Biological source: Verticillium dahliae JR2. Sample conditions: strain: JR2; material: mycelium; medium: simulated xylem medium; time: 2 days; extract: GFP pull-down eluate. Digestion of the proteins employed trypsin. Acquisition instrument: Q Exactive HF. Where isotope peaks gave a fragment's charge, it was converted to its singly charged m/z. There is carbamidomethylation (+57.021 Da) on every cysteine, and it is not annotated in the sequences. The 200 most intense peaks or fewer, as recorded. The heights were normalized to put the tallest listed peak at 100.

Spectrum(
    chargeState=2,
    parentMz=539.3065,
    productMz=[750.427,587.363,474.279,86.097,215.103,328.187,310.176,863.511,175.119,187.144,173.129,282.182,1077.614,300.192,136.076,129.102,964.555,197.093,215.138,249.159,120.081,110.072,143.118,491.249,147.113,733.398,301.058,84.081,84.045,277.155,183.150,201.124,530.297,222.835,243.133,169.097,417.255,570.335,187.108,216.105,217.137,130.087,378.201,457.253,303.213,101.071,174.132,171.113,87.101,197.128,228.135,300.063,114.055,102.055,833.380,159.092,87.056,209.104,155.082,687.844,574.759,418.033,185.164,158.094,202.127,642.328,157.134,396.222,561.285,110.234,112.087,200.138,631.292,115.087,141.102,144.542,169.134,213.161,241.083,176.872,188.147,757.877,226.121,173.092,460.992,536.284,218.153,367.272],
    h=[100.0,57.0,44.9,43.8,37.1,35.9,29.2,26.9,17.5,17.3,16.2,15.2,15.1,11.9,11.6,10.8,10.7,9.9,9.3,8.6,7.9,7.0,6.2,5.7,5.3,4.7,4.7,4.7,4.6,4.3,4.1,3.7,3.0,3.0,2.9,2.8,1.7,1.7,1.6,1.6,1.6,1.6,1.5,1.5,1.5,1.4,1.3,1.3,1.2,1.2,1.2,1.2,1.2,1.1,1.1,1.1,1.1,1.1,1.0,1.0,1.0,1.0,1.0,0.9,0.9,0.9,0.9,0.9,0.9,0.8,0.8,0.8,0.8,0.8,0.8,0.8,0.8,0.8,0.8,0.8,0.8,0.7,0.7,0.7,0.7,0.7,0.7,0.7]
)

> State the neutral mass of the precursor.
M = (m/z − 1.00728) × 2 = 1076.598 Da.

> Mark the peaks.
imm K-NH3 at 84.081; imm L/I at 86.097; imm N at 87.056; imm L/I M+1 at 87.101; imm R-NH3 at 112.087; b_1 at 114.055; imm Y at 136.076; int(IG-CO) at 143.118; y_1-NH3 at 158.094; int(IG) at 171.113; y_1 at 175.119; a_2 at 187.108; int(TL-CO) at 187.144; int(TL-CO) M+1 at 188.147; b_2-H2O at 197.093; int(TL-H2O) at 197.128; b_2 at 215.103; int(TL) at 215.138; b_2 M+1 at 216.105; int(LY-CO) at 249.159; int(LY) at 277.155; a_3 at 300.192; y_2 at 303.213; b_3-H2O at 310.176; b_3 at 328.187; int(TLY) at 378.201; y_3 at 417.255; y_4-NH3 at 457.253; y_4 at 474.279; b_4 at 491.249; parent-H2O²⁺ at 530.297; y_5-NH3 at 570.335; y_5 at 587.363; y_6-NH3 at 733.398; y_6 at 750.427; y_7 at 863.511; y_8 at 964.555

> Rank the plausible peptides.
{"(+42.01)-ATLYIGNKR": "99%"}